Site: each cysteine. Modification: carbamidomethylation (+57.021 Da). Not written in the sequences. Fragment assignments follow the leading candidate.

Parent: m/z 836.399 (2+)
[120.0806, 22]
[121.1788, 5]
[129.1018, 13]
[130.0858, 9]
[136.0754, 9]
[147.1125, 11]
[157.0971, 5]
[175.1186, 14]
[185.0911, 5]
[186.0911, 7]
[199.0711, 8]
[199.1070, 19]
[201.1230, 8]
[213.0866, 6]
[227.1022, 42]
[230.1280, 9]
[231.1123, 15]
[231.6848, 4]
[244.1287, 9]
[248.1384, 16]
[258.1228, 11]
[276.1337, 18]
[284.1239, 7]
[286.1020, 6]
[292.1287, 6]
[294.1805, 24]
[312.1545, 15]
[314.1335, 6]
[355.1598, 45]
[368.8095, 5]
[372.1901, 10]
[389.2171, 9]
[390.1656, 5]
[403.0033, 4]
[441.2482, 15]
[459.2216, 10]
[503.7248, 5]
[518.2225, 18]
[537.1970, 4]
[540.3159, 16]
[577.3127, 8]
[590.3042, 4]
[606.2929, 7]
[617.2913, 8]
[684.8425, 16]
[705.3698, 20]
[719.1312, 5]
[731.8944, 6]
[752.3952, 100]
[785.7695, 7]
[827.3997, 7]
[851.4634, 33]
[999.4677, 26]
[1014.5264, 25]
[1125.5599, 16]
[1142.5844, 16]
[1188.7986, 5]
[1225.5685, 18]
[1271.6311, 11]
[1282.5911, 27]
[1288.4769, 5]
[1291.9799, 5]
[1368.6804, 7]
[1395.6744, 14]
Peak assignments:
m/z 120.0806: immonium F
m/z 129.1018: y1-H2O
m/z 130.0858: y1-NH3
m/z 136.0754: immonium Y
m/z 147.1125: y1
m/z 199.0711: b2-H2O
m/z 286.1020: b3-H2O
m/z 294.1805: y2
m/z 312.1545: int(VPD)
m/z 314.1335: int(SPE)
m/z 355.1598: int(PEQ)
m/z 441.2482: y3
m/z 459.2216: int(PDVF)
m/z 518.2225: int(PEQY)
m/z 540.3159: y4
m/z 606.2929: int(PDVFF)
m/z 617.2913: int(PEQYV)
m/z 684.8425: y11++
m/z 752.3952: y6
m/z 851.4634: y7
m/z 1014.5264: y8
m/z 1125.5599: y9-NH3
m/z 1142.5844: y9
m/z 1271.6311: y10
m/z 1368.6804: y11
Putative peptide: ESSPEQYVPDVFFK (confidence 0.99)
Chemical formula: C78H110N16O25 | Calculated monoisotopic mass: 1670.7828 Da | Intensity explained: 53% | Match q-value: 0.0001 | Source protein: Nuclear protein localization protein 4 homolog (NPLOC4, A0A671XHQ0) | Position in protein: 435-448 | Measured neutral mass: 1670.783 Da

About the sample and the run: Sample species: Sparus aurata. enzyme=trypsin. Instrument of acquisition: Q Exactive.